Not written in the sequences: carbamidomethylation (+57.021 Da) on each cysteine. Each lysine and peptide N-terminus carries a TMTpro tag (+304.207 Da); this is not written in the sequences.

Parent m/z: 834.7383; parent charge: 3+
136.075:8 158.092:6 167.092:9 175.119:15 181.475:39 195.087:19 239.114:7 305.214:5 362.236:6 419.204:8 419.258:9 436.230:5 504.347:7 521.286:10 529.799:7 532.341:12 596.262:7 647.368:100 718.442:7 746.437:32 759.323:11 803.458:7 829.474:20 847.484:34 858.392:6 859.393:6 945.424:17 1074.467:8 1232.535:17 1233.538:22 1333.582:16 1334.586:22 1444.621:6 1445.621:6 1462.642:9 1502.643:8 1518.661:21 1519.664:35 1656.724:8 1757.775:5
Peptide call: GGLDVTHGQTGTESVYCNFR, 99%
Modifications: only the fixed ones | Chemical formula: C100[13C]7H165N29[15N]2O36S | Calculated mass: 2501.1930 Da | Precursor error: +0.0 ppm | Share of listed intensity explained: 86% | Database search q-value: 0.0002 | Residues the ladder does not order: G11-T12, N18-F19
Peak labels: imm. Y = 136.075, y1-NH3 = 158.092, internal HG-CO = 167.092, y1 = 175.119, internal HG = 195.087, internal TH = 239.114, whole tag = 305.214, b1 = 362.236, y3-NH3 = 419.204, b2 = 419.258, y3 = 436.230, a3 = 504.347, b8 2+ = 521.286, b3 = 532.341, y4 = 596.262, b4 = 647.368, a5 = 718.442, b5 = 746.437, y5 = 759.323, b6-H2O = 829.474, b6 = 847.484, y6 = 858.392, y6 isotope = 859.393, y7 = 945.424, y8 = 1074.467, y10 = 1232.535, y10 isotope = 1233.538, y11 = 1333.582, y11 isotope = 1334.586, y12-NH3 = 1444.621, y12-NH3 isotope = 1445.621, y13 = 1518.661, y13 isotope = 1519.664

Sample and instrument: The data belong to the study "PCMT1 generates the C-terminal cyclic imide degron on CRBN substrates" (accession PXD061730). Species listed for the study: Homo sapiens and Mus musculus. Enzymatic digestion was performed using trypsin. Spectra from Orbitrap Eclipse, fragmentation method HCD.